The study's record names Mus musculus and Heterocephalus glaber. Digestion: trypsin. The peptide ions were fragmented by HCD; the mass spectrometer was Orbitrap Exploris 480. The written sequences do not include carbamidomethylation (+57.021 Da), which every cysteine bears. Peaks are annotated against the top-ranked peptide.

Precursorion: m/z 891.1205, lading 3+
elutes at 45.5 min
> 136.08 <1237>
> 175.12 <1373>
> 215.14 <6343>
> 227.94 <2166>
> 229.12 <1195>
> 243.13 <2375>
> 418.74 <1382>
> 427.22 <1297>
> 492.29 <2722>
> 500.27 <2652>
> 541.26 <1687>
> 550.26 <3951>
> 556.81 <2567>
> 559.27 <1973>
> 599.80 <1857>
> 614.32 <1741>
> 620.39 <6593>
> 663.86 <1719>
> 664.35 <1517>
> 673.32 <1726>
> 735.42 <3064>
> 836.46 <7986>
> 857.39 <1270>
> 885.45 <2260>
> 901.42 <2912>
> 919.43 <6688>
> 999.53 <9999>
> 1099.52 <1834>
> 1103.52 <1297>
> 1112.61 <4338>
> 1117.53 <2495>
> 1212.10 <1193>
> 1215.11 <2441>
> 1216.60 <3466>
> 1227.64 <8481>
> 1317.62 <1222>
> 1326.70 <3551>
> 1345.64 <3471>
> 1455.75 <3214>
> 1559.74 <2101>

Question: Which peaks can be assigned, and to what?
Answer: 175.12: y1 | 492.29: y4 | 620.39: y5 | 735.42: y6 | 836.46: y7 | 418.74: y7++ | 999.53: y8 | 500.27: y8++ | 1112.61: y9 | 556.81: y9++ | 1227.64: y10 | 614.32: y10++ | 1326.70: y11 | 663.86: y11++ | 1455.75: y12 | 1215.11: y21++ | 243.13: b2 | 919.43: b8 | 1117.53: b10 | 559.27: b10++ | 1216.60: b11 | 1345.64: b12 | 673.32: b12++ | 1559.74: b14 | 901.42: b8-H2O | 1099.52: b10-H2O | 550.26: b10-H2O++ | 599.80: b11-H2O++ | 215.14: a2 | 885.45: precursor-NH3+++ | 229.12: int VE | 427.22: int PTVE | 136.08: immonium Y

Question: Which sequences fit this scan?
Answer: EIFDSRGNPTVEVDLYTDKGLFR (99%)

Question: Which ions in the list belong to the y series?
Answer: y1, y4, y5, y6, y7, y8, y9, y10, y11, y12 and y21.